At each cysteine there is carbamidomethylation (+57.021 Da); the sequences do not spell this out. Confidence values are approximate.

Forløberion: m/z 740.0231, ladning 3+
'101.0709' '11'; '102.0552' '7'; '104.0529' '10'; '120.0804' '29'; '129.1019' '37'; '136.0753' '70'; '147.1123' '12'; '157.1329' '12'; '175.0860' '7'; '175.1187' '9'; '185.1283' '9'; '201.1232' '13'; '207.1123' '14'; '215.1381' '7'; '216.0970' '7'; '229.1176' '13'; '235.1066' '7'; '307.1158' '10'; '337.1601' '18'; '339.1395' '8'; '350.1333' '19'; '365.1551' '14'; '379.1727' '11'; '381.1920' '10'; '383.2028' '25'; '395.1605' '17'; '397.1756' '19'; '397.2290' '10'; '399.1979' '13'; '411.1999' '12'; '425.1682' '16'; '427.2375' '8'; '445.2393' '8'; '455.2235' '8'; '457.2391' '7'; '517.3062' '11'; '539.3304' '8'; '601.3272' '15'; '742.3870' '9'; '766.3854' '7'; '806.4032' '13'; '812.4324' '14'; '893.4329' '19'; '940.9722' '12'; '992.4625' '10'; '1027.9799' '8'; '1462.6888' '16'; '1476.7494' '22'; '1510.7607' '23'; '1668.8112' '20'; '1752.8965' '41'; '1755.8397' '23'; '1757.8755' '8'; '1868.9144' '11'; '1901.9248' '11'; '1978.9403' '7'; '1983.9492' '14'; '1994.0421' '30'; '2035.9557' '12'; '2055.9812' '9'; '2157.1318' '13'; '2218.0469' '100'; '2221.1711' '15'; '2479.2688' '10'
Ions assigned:
| m/z | ion |
|---|---|
| 147.1123 | y1 +K |
| 766.3854 | y12^2 |
| 1668.8112 | y13 +H |
| 1755.8397 | y14 +S |
| 1868.9144 | y15 +L |
| 1983.9492 | y16 +D |
| 992.4625 | y16^2 |
| 1027.9799 | y17^2 +A |
| 235.1066 | b2 +YA |
| 350.1333 | b3 +D |
| 1462.6888 | b12 |
| 129.1019 | y1-H2O |
| 207.1123 | a2 |
| 2218.0469 | precursor |
| 339.1395 | internal SHN |
| 120.0804 | imm. F |
| 136.0753 | imm. Y |
Interpretation: YADLSHNRLNDYIFSFDK
Conf.: 0.90
PTMs: none
Molecular formula: C101H144N26O31
Explained intensity: 40%
Residues the ladder does not order: N7-Y12, I13-D17

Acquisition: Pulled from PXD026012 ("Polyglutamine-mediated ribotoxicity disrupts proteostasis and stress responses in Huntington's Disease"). The study covers Homo sapiens and Mus musculus. The sample: method: HCD, Orbitrap MS/MS peak list (MaxQuant). The protein sample was treated with trypsin for digestion. Where isotope peaks gave a fragment's charge, it was converted to its singly charged m/z.